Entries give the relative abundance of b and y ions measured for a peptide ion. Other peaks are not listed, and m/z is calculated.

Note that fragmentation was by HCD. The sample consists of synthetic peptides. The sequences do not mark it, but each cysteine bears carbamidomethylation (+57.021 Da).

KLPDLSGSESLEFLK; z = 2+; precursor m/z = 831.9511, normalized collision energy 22
-----
711.3616|1.00 (y13++)
1421.7158|0.29 (y13+)
767.9036|0.27 (y14++)
242.1863|0.22 (b2+)
454.2660|0.10 (b4+)
1096.5521|0.10 (y10+)
1209.6361|0.07 (y11+)
702.3563|0.06 (b13++)
407.2653|0.06 (y3+)
147.1128|0.06 (y1+)
1009.5201|0.06 (y9+)
567.3501|0.05 (b5+)
260.1969|0.05 (y2+)
1256.6368|0.04 (b12+)
758.8983|0.03 (b14++)
1516.7893|0.03 (b14+)
654.3821|0.03 (b6+)
536.3079|0.03 (y4+)
1534.7999|0.02 (y14+)
736.4240|0.02 (y6+)
1324.6631|0.02 (y12+)
628.8221|0.02 (b12++)
927.4782|0.01 (b9+)
952.4986|0.01 (y8+)
865.4666|0.01 (y7+)
798.4356|0.01 (b8+)
339.2391|0.01 (b3+)
1127.5942|0.01 (b11+)
649.3920|0.01 (y5+)
-----

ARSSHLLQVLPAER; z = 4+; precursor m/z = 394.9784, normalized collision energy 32
-----
472.2514|1.00 (y4+)
447.2512|0.70 (b8++)
468.2649|0.52 (b13+++)
326.6799|0.43 (b6++)
383.2219|0.34 (b7++)
539.2685|0.30 (b5+)
765.4366|0.20 (b7+)
175.1190|0.15 (y1+)
270.1379|0.15 (b5++)
652.3525|0.14 (b6+)
375.1987|0.13 (y3+)
236.6293|0.12 (y4++)
369.2207|0.08 (b10+++)
496.7854|0.06 (b9++)
893.4952|0.04 (b8+)
304.1616|0.04 (y2+)
315.1775|0.03 (b3+)
158.0924|0.02 (b3++)
585.3355|0.01 (y5+)
402.2096|0.01 (b4+)
502.6231|0.01 (y13+++)
-----

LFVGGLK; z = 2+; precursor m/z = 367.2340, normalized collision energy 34
-----
473.3082|1.00 (y5+)
374.2398|0.96 (y4+)
620.3766|0.56 (y6+)
147.1128|0.48 (y1+)
317.2183|0.25 (y3+)
260.1969|0.21 (y2+)
261.1598|0.16 (b2+)
-----

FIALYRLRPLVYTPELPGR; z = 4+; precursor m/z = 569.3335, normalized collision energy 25
-----
803.9771|1.00 (b13++)
334.6899|0.85 (y6++)
329.1932|0.72 (y3+)
668.3726|0.72 (y6+)
672.0580|0.66 (y17+++)
753.4532|0.62 (b12++)
917.0247|0.49 (b15++)
671.9215|0.31 (b11++)
442.2773|0.29 (y4+)
571.3198|0.18 (y5+)
165.1002|0.15 (y3++)
261.1598|0.11 (b2+)
709.7527|0.11 (y18+++)
973.5668|0.07 (b16++)
536.3204|0.06 (b13+++)
385.2138|0.06 (y7++)
175.1190|0.05 (y1+)
232.1404|0.04 (y2+)
221.6423|0.03 (y4++)
332.1969|0.02 (b3+)
-----

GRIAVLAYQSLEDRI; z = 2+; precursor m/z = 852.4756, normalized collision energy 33
-----
288.2030|1.00 (y2+)
1416.7482|0.57 (b13+)
1207.6317|0.55 (y10+)
403.2299|0.49 (y3+)
1094.5476|0.43 (y9+)
1301.7212|0.42 (b12+)
1023.5106|0.33 (y8+)
1377.7373|0.32 (y12+)
786.9283|0.32 (b14++)
214.1299|0.31 (b2+)
1490.8213|0.29 (y13+)
497.3195|0.27 (b5+)
681.4406|0.21 (b7+)
-----

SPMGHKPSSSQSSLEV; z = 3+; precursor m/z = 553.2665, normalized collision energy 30
-----
118.0863|1.00 (y1+)
649.7933|0.83 (b13++)
770.8566|0.57 (b15++)
706.3354|0.57 (b14++)
606.2773|0.38 (b12++)
562.7613|0.25 (b11++)
185.0921|0.22 (b2+)
247.1288|0.19 (y2+)
638.3079|0.18 (b6+)
510.2129|0.14 (b5+)
822.3927|0.07 (b8+)
1124.5153|0.07 (b11+)
909.4247|0.05 (b9+)
498.7320|0.05 (b10++)
1211.5474|0.04 (b12+)
316.1326|0.03 (b3+)
1298.5793|0.03 (b13+)
-----

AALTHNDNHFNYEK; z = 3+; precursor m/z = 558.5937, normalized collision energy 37
-----
147.1128|1.00 (y1+)
143.0815|0.90 (b2+)
700.3301|0.88 (y5+)
659.2840|0.77 (y10++)
553.2617|0.77 (y4+)
439.2187|0.54 (y3+)
276.1554|0.52 (y2+)
1180.5018|0.51 (y9+)
837.3849|0.42 (b8+)
837.3890|0.42 (y6+)
709.8078|0.39 (y11++)
618.2812|0.36 (b11++)
590.7545|0.33 (y9++)
256.1656|0.31 (b3+)
487.7256|0.28 (b9++)
419.1961|0.22 (b8++)
419.1981|0.22 (y6++)
1066.4589|0.21 (y8+)
951.4319|0.21 (y7+)
766.3499|0.19 (y12++)
723.3420|0.18 (b7+)
476.2196|0.16 (y7++)
357.2133|0.13 (b4+)
561.2598|0.11 (b10++)
494.2722|0.10 (b5+)
974.4438|0.08 (b9+)
1317.5607|0.07 (y10+)
533.7331|0.06 (y8++)
608.3151|0.04 (b6+)
801.8684|0.04 (y13++)
764.3342|0.03 (b13++)
362.1747|0.02 (b7++)
699.8129|0.02 (b12++)
-----

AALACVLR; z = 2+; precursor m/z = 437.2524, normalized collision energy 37
-----
618.3392|1.00 (y5+)
547.3021|0.56 (y4+)
731.4233|0.44 (y6+)
175.1190|0.28 (y1+)
143.0815|0.22 (b2+)
387.2714|0.14 (y3+)
288.2030|0.11 (y2+)
256.1656|0.11 (b3+)
802.4604|0.08 (y7+)
274.1547|0.01 (y4++)
327.2027|0.01 (b4+)
-----

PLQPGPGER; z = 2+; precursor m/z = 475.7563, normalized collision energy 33
-----
612.3100|1.00 (y6+)
339.2027|0.29 (b3+)
211.1441|0.23 (b2+)
740.3686|0.17 (y7+)
515.2573|0.08 (y5+)
853.4526|0.07 (y8+)
175.1190|0.05 (y1+)
258.1323|0.04 (y5++)
306.6586|0.04 (y6++)
458.2358|0.03 (y4+)
361.1830|0.01 (y3+)
229.6215|0.01 (y4++)
370.6879|0.01 (y7++)
304.1616|0.01 (y2+)
436.2554|0.01 (b4+)
-----

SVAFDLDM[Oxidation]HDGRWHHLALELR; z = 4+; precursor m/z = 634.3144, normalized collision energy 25
-----
783.3833|1.00 (y19+++)
187.1077|0.26 (b2+)
759.7042|0.24 (y18+++)
710.6815|0.14 (y17+++)
258.1448|0.08 (b3+)
672.3391|0.06 (y16+++)
288.2030|0.05 (y2+)
601.3668|0.03 (y5+)
426.2585|0.02 (y7++)
596.3021|0.02 (y14+++)
694.3889|0.02 (y11++)
714.4509|0.02 (y6+)
463.2617|0.01 (y11+++)
820.4318|0.01 (y13++)
851.5098|0.01 (y7+)
893.9495|0.01 (y14++)
749.6849|0.01 (b19+++)
175.1190|0.01 (y1+)
405.2133|0.01 (b4+)
645.2969|0.01 (b16+++)
530.3297|0.01 (y4+)
-----

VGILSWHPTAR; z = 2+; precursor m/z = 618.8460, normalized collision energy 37
-----
444.2565|1.00 (y4+)
854.4268|0.80 (y7+)
967.5108|0.52 (y8+)
581.3154|0.44 (y5+)
767.3947|0.35 (y6+)
175.1190|0.32 (y1+)
270.1812|0.29 (b3+)
291.1613|0.12 (y5++)
484.2591|0.11 (y8++)
157.0972|0.11 (b2+)
427.7170|0.11 (y7++)
569.3118|0.06 (y10++)
-----